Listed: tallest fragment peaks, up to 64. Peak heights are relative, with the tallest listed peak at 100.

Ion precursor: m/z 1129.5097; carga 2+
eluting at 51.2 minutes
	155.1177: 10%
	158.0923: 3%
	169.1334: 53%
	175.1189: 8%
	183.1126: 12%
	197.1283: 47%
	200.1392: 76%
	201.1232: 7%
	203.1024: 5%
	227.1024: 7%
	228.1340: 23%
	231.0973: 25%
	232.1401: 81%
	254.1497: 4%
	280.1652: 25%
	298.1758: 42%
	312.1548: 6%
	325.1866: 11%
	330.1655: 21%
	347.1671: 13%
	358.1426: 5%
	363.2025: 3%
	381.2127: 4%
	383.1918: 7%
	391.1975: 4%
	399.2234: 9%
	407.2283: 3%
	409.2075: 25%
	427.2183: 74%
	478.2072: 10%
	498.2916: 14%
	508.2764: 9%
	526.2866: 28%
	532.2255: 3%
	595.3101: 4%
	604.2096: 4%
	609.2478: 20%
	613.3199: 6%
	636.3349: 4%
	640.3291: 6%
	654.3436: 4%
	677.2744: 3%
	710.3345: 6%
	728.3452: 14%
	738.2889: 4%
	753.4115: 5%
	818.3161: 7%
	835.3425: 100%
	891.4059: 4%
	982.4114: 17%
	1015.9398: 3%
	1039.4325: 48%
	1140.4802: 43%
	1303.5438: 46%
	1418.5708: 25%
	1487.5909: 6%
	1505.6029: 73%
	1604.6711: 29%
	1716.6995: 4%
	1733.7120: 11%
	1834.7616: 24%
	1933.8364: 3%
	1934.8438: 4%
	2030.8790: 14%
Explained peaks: 175.12 = y1, 232.14 = y2, 347.17 = y3, 478.21 = y4, 609.25 = y5, 738.29 = y6, 835.34 = y7, 982.41 = y8, 1039.43 = y9, 1140.48 = y10, 1303.54 = y11, 1418.57 = y12, 1505.60 = y13, 1604.67 = y14, 1733.71 = y15, 1834.76 = y16, 1933.84 = y17, 2030.88 = y18, 1015.94 = y18^2+, 228.13 = b2, 325.19 = b3, 654.34 = b6, 753.41 = b7, 158.09 = y1-NH3, 818.32 = y7-NH3, 1487.59 = y13-H2O, 1716.70 = y15-NH3, 407.23 = b4-NH3, 508.28 = b5-NH3, 636.33 = b6-H2O, 200.14 = a2, 169.13 = internal PV-CO, 183.11 = internal VT-H2O, 197.13 = internal PV, 201.12 = internal VT, 203.10 = internal TE-CO, 227.10 = internal PE, 231.10 = internal TE, 280.17 = internal PVT-H2O, 298.18 = internal PVT, 312.15 = internal VTE-H2O, 330.17 = internal VTE, 358.14 = internal PEM, 427.22 = internal PVTE, 526.29 = internal PVTEV, 604.21 = internal PEMMD, 613.32 = internal PVTEVS, 1934.84 = y17 13C
Suggested sequence: NIPVTEVSDYTGFPEMMDGR (prob. 99%)
Modified residues: none | Molecular formula: C97H148N24O34S2 | Calculated mass: 2257.0031 Da | Precursor mass error: +0.8 ppm | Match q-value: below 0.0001 | Protein's organism: Aliivibrio salmonicida | Precursor neutral mass: 2257.005 Da | Order not fixed by the main ion series: N1-I2

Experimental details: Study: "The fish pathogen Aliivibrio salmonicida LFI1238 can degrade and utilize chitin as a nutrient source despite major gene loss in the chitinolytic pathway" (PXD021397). Organism: Aliivibrio salmonicida LFI1238. The sample: strain: LFI1238; medium: minimal medium with 1% beta-chitin as sole carbon source; time: mid-exponential phase. Digestion of the proteins employed trypsin. Recorded with HCD fragmentation (instrument: Q Exactive).